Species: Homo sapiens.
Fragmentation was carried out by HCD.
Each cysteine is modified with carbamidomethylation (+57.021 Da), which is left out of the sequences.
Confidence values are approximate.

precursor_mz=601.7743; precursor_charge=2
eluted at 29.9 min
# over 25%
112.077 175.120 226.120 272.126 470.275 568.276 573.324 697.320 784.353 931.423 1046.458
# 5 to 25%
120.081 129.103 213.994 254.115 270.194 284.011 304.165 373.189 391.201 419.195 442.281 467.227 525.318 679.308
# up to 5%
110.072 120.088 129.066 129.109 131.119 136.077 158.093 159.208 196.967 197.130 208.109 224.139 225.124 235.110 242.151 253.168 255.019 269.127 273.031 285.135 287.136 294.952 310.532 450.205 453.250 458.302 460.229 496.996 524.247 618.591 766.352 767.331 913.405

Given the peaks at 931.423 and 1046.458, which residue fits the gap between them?
Between the peaks lies a gap of 115.035, matching aspartate (D), for which the residue mass is 115.027.

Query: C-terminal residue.
It is arginine (R).

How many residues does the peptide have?
9 residues in total.

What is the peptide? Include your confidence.
#1 RDFSETYER (0.90)

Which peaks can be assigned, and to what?
y_1 175.120
y_2 304.165
y_3 467.227
y_4 568.276
y_5 697.320
y_6 784.353
y_7 931.423
y_8 1046.458
b_7^2 450.205
y_1-NH3 158.093
y_2-NH3 287.136
y_5-H2O 679.308
y_6-NH3 767.331
y_7-H2O 913.405
internal-FS 235.110
Imm-F 120.081
Imm-Y 136.077

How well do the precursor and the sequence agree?
Calculation gives m/z 601.7755, hence an error of -1.9 ppm.

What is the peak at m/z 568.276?
mz=568.276; ion=y_4; description=the last 4 residues (TYER), charge 1+

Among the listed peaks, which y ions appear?
y1, y2, y3, y4, y5, y6, y7 and y8.